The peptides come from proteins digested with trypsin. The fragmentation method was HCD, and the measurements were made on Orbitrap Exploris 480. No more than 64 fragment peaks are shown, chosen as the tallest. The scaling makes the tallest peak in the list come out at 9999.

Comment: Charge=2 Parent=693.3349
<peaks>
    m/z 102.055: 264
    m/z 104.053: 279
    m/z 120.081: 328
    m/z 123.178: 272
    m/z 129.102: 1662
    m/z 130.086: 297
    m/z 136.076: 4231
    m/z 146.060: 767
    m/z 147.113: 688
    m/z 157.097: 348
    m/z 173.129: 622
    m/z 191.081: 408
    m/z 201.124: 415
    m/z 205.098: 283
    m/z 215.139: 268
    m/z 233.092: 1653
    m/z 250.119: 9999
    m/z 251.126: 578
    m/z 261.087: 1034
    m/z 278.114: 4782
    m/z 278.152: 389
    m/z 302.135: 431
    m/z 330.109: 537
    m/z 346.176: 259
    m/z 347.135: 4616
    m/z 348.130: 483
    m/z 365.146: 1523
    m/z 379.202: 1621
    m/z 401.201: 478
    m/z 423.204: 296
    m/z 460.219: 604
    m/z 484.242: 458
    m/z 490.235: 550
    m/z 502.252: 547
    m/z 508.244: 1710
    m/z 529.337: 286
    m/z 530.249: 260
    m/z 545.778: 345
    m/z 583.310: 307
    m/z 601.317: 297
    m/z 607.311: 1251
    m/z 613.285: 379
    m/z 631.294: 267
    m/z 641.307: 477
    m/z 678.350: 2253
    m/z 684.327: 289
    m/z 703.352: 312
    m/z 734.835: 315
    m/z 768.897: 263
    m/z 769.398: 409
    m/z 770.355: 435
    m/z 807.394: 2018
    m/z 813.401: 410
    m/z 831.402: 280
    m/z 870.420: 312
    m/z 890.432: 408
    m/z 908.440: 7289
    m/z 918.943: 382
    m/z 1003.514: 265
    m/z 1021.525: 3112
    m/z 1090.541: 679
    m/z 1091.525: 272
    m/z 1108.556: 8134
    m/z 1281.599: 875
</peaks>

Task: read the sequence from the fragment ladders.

The precursor appears at m/z 693.3349 with charge 2+; its neutral mass is 1384.655 Da.

y series, C-terminal residue first, counted from water plus a proton (19.018):
y1 147.113: +128.095 = K
y2 278.152: +131.039 = M
y3 379.202: +101.050 = T
y4 508.244: +129.042 = E
y5 607.311: +99.067 = V
y6 678.350: +71.039 = A
y7 807.394: +129.044 = E
y8 908.440: +101.046 = T
y9 1021.525: +113.085 = L/I
y10 1108.556: +87.031 = S
The whole peptide (MH+) lies 277.11 above the last y ion, matching possibly N + Y (order not shown)

b ladder as read from the N-terminus, with a proton (1.007) as the base:
b2 278.114: +277.107 = possibly N + Y (order not shown)
b3 365.146: +87.032 = S

That gives [277.107]SLTEAVETMK; these steps do not settle the rest. Mass does not tell L from I, so L stands for either.

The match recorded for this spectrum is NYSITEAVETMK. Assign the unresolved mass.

277.107: NY, 277.106 by calculation
Total: 1384.654 Da calculated, 1384.655 Da from the precursor.

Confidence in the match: 99%
Fragment ions: {"immonium E": 102.055, "immonium M": 104.053, "y1-H2O+": 129.102, "y1-NH3+": 130.086, "immonium Y": 136.076, "y1+": 147.113, "internal-SI-CO": 173.129, "internal-SI": 201.124, "internal-IT": 215.139, "a2+": 250.119, "b2-NH3+": 261.087, "b2+": 278.114, "y2+": 278.152, "internal-TEA": 302.135, "b3-H2O+": 347.135, "b3+": 365.146, "y3+": 379.202, "internal-TEAV": 401.201, "b4-H2O+": 460.219, "y4-H2O+": 490.235, "y4+": 508.244, "y10-H2O++": 545.778, "y5+": 607.311, "y6+": 678.350, "precursor-H2O++": 684.327, "y7+": 807.394, "y8-H2O+": 890.432, "y8+": 908.440, "y9-H2O+": 1003.514, "y9+": 1021.525, "y10-H2O+": 1090.541, "y10-NH3+": 1091.525, "y10+": 1108.556}